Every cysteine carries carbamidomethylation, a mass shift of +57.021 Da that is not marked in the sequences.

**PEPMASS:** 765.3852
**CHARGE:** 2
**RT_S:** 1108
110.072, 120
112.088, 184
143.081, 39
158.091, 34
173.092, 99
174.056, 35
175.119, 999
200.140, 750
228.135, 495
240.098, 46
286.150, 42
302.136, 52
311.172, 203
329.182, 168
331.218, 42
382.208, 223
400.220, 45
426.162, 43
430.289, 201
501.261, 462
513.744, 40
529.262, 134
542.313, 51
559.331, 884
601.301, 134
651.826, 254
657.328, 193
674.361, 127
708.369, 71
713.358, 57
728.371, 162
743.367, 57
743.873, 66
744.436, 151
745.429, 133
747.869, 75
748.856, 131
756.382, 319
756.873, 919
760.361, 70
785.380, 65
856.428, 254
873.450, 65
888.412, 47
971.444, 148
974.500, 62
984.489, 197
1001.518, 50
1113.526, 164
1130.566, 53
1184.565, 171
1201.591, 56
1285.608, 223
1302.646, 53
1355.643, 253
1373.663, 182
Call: NLTAEQQADEVRR [99%]
Modifications: none
Molecular formula: C61H104N22O24
Explained intensity: 87%
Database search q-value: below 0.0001
Protein: Inosine-5'-monophosphate dehydrogenase (guaB, A1AZL0)
Protein positions: 71-83
Taxon: Paracoccus denitrificans
Measured neutral mass: 1528.756 Da
Peak annotations: y1 175.119 | y2 331.218 | y3 430.289 | y4 559.331 | y5 674.361 | y7 873.450 | y8 1001.518 | y8++ 501.261 | y9 1130.566 | y10 1201.591 | y10++ 601.301 | y11 1302.646 | y11++ 651.826 | y12++ 708.369 | b2 228.135 | b3 329.182 | b4 400.220 | b5 529.262 | b6 657.328 | b7 785.380 | b8 856.428 | b9 971.444 | b12 1355.643 | y1-NH3 158.091 | y4-NH3 542.313 | y6-NH3 728.371 | y8-NH3 984.489 | y9-NH3 1113.526 | y10-NH3 1184.565 | y11-NH3 1285.608 | b3-H2O 311.172 | b4-H2O 382.208 | a2 200.140 | parent-H2O++ 756.382 | parent-NH3++ 756.873 | int. TA 173.092 | int. TAE 302.136 | imm R-NH3 112.088

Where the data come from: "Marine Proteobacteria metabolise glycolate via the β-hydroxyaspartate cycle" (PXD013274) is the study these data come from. Material from Paracoccus denitrificans PD1222 was analysed. The study asks how marine Proteobacteria assimilate glyoxylate derived from glycolate, and proposes the β-hydroxyaspartate cycle. The proteome of Paracoccus denitrificans grown on glycolate was compared with growth on succinate, with four replicate cultures per carbon source. Sample conditions: strain: PD1222; material: cells; time: mid-exponential phase; extract: SDS lysate, tryptic peptides (SP3). For digestion, trypsin was used. Spectra were acquired on Q Exactive.